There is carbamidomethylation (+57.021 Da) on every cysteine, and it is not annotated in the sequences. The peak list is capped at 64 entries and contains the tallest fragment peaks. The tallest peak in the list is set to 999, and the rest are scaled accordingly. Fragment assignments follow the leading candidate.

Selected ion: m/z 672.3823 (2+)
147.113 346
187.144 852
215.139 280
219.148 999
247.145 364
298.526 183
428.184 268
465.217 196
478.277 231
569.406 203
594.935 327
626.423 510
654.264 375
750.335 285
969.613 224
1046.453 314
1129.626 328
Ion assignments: y1 (147.113), a2 (187.144), b2 (215.139), y5 (569.406), y6 (626.423), y9 (969.613), y10 (1129.626)
Suggested sequence: TLCETLGPLIVK (prob. 90%)
Elemental formula: C60H106N14O18S
Precursor error: -2.2 ppm
Bond coverage: 5 of 11
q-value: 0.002
Measured neutral mass: 1342.750 Da
Order not fixed by the main ion series: T1-L2, E4-L6, P8-V11

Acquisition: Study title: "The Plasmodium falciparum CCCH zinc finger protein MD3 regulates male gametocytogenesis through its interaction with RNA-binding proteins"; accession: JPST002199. Proteins were subjected to digestion with trypsin. MS2 fragmentation method: HCD.